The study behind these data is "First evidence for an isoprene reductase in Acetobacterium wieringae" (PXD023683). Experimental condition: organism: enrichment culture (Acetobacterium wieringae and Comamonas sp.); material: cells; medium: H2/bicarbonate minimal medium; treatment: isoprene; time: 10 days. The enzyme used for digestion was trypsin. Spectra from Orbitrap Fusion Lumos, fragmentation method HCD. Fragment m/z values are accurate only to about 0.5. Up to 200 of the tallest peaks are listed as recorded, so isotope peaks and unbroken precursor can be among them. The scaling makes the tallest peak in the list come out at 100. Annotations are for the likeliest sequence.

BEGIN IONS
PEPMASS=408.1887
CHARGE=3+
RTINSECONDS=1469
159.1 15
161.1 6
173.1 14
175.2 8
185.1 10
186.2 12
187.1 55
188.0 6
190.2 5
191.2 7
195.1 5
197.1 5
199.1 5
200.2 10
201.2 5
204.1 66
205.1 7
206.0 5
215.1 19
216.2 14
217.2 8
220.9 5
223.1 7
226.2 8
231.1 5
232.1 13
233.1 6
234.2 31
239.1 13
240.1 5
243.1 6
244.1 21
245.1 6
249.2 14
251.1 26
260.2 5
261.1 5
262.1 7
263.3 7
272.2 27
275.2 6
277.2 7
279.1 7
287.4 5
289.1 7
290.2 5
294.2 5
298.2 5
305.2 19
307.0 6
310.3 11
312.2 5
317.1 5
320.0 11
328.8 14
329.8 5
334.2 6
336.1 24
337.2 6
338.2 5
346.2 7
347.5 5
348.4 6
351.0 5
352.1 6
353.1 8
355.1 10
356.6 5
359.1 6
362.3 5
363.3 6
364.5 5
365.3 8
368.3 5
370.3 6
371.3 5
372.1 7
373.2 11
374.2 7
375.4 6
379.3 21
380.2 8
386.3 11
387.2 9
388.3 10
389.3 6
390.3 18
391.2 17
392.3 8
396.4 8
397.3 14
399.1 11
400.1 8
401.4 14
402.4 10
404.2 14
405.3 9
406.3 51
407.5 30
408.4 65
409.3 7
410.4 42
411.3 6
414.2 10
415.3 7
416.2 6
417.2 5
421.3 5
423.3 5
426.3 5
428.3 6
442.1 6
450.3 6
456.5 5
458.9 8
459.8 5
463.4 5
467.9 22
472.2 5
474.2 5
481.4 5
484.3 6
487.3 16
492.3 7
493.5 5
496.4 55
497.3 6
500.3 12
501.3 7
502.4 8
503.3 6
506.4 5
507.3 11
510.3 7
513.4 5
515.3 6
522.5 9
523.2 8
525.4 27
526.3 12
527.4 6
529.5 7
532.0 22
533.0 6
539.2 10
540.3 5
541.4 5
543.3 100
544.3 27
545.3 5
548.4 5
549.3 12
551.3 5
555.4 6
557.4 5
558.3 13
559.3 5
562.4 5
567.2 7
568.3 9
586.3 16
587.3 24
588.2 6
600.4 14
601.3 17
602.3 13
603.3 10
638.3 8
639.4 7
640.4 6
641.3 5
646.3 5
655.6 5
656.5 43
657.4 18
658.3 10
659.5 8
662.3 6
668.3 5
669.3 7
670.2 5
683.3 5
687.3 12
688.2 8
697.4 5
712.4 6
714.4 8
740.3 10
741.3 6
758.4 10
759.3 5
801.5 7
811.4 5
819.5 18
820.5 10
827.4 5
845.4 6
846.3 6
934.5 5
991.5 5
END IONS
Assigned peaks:
  204.1 a2
  232.1 b2
  234.2 y2
  272.2 y5²⁺
  305.2 y3
  328.8 y6²⁺
  388.3 y4-H2O
  404.2 b4
  410.4 y7²⁺
  467.9 y8²⁺
  496.4 y9²⁺
  532.0 y10²⁺
  543.3 y5
  544.3 y5 13C
  567.2 b5
  656.5 y6
  657.4 y6 13C
  819.5 y7
  820.5 y7 13C
  934.5 y8
  991.5 y9
Candidate: C(cam)AGDYLHTASK
Estimated confidence: confident, 99%
Elemental formula: C51H79N15O18S
Calculated mass: 1221.5448 Da
Order taken from the database: H7-T8, S10-K11